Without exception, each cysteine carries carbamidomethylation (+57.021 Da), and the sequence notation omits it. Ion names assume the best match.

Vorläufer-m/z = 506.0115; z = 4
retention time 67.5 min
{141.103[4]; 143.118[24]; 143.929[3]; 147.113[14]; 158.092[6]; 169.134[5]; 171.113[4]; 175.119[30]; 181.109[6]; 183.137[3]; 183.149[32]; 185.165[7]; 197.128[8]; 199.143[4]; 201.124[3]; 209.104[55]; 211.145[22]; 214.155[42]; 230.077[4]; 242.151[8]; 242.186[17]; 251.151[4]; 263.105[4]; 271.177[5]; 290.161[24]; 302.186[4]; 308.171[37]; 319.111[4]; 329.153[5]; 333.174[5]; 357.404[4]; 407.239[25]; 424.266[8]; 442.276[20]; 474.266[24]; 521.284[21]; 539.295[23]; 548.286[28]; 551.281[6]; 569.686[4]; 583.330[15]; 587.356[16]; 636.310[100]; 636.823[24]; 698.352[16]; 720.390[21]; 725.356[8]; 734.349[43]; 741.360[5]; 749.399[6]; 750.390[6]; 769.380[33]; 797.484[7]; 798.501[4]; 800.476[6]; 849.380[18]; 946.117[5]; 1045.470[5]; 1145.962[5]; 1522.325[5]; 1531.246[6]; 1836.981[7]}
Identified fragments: 175.119 (y1 +R), 548.286 (y4 +EML), 734.349 (y6 +AD), 849.380 (y7 +N(deam)), 636.823 (y11^2), 209.104 (b2 +HA), 308.171 (b3 +V), 407.239 (b4 +V), 521.284 (b5 +N), 636.310 (b6 +D), 749.399 (b7 +L), 158.092 (y1-NH3), 271.177 (y2-NH3), 1045.470 (y9-NH3), 290.161 (b3-H2O), 181.109 (a2), 143.118 (internal AV-CO), 171.113 (internal AV), 183.149 (internal LP-CO), 199.143 (internal VV), 211.145 (internal LP), 230.077 (internal ND), 329.153 (internal GRN(deam)), 424.266 (internal PLGR), 539.295 (internal PLGRN(deam)), 750.390 (b7 M+1)
Likeliest peptide: HAVVNDLPLGRN(deam)ADEMLR
Match confidence: 90%
Precursor mass error: +0.4 ppm
Matched intensity: 62%
Source protein: 26 kDa antigen (F7218_02555, Q93SI8)
Position in protein: 137-154
Taxon: Helicobacter pylori

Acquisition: The digestion used trypsin.